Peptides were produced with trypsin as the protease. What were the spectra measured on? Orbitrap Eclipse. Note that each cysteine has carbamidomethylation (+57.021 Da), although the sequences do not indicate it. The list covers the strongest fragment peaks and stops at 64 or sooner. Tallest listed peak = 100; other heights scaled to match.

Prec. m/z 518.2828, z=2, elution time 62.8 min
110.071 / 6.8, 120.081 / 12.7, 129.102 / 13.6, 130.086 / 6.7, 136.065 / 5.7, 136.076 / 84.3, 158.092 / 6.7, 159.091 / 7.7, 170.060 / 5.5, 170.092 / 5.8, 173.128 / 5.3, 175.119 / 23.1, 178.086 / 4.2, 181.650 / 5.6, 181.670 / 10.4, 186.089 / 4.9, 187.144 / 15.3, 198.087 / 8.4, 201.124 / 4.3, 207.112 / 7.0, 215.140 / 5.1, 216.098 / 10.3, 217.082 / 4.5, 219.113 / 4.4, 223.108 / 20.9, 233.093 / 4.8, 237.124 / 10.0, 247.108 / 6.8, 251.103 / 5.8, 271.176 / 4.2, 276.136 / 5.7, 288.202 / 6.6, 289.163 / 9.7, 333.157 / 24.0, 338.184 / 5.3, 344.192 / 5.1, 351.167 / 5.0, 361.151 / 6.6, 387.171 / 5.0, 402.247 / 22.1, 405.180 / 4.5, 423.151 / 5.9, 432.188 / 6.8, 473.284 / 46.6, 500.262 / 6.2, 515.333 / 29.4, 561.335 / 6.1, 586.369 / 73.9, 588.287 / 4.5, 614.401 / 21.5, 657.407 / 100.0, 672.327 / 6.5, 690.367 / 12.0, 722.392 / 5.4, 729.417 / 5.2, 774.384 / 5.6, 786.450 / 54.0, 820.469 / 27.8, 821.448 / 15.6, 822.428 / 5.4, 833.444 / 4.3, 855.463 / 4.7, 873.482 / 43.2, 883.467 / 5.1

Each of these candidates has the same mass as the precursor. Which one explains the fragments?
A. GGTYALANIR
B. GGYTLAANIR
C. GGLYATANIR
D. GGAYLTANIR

GGTYALANIR (A). b and y ions with a match: 8 for A, 5 for B, 4 for C and 5 for D.

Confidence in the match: 99%
Matched peaks: 657.407: y(6) | 136.076: imm Y | 586.369: y(5) | 473.284: y(4) | 820.469: y(7) | 175.119: y(1) | 402.247: y(3) | 216.098: b(3) | 198.087: b(3)-H2O | 432.188: b(5)-H2O | 158.092: y(1)-NH3 | 288.202: y(2) | 361.151: b(4)-H2O | 186.089: AN internal | 271.176: y(2)-NH3
Another precursor seems to contribute: YSGDVLLGGR, charge 2, m/z 518.78; its peaks: 251.103: b(2) | 289.163: y(3) | 423.151: b(4) | 515.333: y(5) | 614.401: y(6) | 786.450: y(8) | 873.482: y(9)